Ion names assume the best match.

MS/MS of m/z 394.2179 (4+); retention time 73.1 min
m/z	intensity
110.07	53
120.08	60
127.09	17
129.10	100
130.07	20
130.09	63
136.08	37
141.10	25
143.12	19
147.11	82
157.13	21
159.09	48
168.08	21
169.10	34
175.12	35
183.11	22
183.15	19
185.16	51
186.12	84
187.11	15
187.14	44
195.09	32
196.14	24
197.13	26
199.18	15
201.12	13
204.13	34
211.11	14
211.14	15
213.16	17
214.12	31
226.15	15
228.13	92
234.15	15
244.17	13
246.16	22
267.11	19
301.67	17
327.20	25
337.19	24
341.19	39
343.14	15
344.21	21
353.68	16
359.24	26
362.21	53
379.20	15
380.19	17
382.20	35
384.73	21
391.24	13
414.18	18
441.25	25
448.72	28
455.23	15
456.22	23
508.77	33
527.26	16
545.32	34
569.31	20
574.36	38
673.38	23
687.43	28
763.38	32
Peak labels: 147.11 [y1 +K], 204.13 [y2 +G], 456.22 [y4 +DH], 569.31 [y5 +I], 353.68 [y6²⁺ +H], 763.38 [y7 +G], 382.20 [y7²⁺], 228.13 [b2 +IN], 327.20 [b3 +V], 441.25 [b4 +N], 129.10 [y1-H2O], 130.09 [y1-NH3], 186.12 [y2-H2O], 187.11 [y2-NH3], 508.77 [y10-H2O²⁺], 211.11 [b2-NH3], 110.07 [H immonium]
Sequence: INVNVGTIGHIDHGK, 99%
Molecular formula: C68H112N22O21; Theoretical neutral mass: 1572.8372 Da; Mass error: +3.3 ppm; Explained intensity: 39%; Organism: Caenorhabditis elegans; Precursor neutral mass: 1572.842 Da

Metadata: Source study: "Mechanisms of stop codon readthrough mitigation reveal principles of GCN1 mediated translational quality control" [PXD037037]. Species listed for the study: Caenorhabditis elegans and Homo sapiens. Proteolysis was carried out with trypsin. Data were collected with HCD fragmentation on Q Exactive HF.